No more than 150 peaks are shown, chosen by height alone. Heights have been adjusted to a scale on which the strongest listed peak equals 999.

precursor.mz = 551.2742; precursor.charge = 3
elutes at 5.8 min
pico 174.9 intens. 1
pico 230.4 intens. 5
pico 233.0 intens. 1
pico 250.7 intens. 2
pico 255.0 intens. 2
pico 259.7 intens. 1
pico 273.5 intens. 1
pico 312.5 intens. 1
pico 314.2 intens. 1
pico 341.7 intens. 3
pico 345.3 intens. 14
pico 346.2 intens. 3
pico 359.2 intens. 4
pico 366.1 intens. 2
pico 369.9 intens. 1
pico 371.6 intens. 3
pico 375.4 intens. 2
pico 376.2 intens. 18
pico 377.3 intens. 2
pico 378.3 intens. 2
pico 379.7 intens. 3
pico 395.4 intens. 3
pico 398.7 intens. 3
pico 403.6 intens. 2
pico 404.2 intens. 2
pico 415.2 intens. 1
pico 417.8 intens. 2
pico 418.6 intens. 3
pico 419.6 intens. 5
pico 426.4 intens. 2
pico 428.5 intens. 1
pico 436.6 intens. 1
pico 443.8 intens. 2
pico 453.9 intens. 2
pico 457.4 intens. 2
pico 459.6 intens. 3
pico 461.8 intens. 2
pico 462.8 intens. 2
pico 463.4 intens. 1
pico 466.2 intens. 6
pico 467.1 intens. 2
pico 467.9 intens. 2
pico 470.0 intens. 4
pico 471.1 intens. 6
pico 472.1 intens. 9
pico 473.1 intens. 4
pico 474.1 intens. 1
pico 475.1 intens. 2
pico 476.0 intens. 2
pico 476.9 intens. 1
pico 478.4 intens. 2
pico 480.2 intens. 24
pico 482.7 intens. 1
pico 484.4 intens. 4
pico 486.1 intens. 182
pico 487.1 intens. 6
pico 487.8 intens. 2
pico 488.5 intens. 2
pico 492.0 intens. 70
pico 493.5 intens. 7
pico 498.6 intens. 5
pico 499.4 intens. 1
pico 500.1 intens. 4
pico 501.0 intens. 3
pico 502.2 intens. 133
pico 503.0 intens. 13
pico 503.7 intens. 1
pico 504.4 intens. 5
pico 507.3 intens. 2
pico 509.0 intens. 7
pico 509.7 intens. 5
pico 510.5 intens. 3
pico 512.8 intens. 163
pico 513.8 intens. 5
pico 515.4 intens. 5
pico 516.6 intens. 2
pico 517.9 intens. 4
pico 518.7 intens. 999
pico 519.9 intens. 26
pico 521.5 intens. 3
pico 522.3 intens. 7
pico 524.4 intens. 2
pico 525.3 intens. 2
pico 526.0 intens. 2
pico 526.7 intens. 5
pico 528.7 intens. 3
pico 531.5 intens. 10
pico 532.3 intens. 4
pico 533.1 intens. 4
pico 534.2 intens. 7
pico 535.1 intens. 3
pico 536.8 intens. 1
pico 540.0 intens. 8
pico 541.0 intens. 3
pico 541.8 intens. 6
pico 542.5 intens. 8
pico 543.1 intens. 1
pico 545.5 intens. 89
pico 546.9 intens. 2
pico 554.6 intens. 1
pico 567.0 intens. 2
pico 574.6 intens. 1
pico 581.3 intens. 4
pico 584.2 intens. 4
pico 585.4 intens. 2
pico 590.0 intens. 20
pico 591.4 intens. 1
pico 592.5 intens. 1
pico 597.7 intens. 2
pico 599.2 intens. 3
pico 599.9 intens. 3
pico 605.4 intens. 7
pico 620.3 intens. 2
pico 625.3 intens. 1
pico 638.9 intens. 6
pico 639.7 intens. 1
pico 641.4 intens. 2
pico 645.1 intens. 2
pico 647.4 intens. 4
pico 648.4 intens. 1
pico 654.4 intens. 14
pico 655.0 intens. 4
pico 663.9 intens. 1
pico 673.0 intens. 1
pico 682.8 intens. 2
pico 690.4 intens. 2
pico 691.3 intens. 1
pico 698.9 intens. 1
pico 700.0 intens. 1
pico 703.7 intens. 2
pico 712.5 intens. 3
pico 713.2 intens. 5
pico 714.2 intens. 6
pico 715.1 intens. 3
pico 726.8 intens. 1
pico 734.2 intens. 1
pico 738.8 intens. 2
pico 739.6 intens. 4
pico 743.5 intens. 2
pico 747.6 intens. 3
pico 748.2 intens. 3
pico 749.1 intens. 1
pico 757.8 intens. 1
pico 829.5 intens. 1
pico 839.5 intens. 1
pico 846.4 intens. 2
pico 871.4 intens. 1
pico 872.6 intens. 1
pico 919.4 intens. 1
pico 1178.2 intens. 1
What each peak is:
486.1  y8++
518.7  precursor-H3PO4+++
545.5  precursor-H2O+++
Ranking:
1. [+229.1629]-NQPLMEPLS[+79.9663]ASR | very low
2. [+229.1629]-NQPLMEPLSAS[+79.9663]R | very low
These differ only in where the modification sits.
Observed mass: 1650.801 Da

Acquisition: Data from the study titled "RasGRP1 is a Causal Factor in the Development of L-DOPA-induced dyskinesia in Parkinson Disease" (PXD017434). Species sampled: Mus musculus. Experimental condition: material: striatum; treatment: L-DOPA; extract: phosphopeptide enrichment (Fe-NTA). Digestion enzyme: trypsin. Recorded with CID fragmentation (instrument: Orbitrap Fusion). The fragment scans are low resolution (about ±0.5 m/z).